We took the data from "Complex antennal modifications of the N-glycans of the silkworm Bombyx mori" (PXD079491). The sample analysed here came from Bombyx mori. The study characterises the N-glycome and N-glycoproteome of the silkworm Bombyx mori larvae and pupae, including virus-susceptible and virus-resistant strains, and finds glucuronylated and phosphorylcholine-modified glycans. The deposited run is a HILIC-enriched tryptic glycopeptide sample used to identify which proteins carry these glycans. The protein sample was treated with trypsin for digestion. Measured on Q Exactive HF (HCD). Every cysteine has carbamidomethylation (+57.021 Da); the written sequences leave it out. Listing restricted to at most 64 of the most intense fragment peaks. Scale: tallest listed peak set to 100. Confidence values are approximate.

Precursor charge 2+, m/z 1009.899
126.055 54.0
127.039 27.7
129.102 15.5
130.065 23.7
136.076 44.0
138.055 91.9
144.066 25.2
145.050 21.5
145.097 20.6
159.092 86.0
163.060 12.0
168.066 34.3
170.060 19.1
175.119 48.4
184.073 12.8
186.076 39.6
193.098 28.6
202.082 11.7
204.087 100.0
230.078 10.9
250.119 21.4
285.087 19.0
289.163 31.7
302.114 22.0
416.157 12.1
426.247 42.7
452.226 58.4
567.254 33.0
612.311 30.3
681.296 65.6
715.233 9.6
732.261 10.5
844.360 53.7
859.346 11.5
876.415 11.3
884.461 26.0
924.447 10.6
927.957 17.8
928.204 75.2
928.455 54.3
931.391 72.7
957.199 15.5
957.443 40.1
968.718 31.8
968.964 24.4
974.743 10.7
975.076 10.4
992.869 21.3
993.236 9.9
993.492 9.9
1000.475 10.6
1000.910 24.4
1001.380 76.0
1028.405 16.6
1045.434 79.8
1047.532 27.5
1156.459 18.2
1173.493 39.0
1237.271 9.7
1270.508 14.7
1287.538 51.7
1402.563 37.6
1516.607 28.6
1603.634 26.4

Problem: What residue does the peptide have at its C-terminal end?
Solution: Residue: arginine (R).

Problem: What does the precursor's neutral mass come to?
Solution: 2017.783 Da, i.e. (m/z − 1.00728) × 2.

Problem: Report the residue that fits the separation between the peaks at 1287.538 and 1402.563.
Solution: It works out to 115.025, which fits aspartate (D) (residue mass 115.027).

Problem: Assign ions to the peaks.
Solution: 175.119 y1 +R | 289.163 y2 +N | 452.226 y3 +Y | 567.254 y4 +D | 681.296 y5 +N | 844.360 y6 +Y | 931.391 y7 +S | 1045.434 y8 +N | 1173.493 y9 +Q | 1287.538 y10 +N | 1402.563 y11 +D | 1516.607 y12 +N | 1603.634 y13 +S | 859.346 y14++ +N | 302.114 b2 +WD | 416.157 b3 +N | 732.261 b6 +SND | 1028.405 y8-NH3 | 1156.459 y9-NH3 | 1270.508 y10-NH3 | 715.233 b6-NH3 | 1001.380 precursor-NH3++ | 184.073 internal-NS-H2O | 202.082 internal-NS | 230.078 internal-DN | 136.076 Imm-Y | 159.092 Imm-W

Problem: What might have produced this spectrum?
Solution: WDNSNDNQNSYNDYNR (0.99)

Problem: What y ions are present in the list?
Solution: y1, y2, y3, y4, y5, y6, y7, y8, y9, y10, y11, y12, y13 and y14.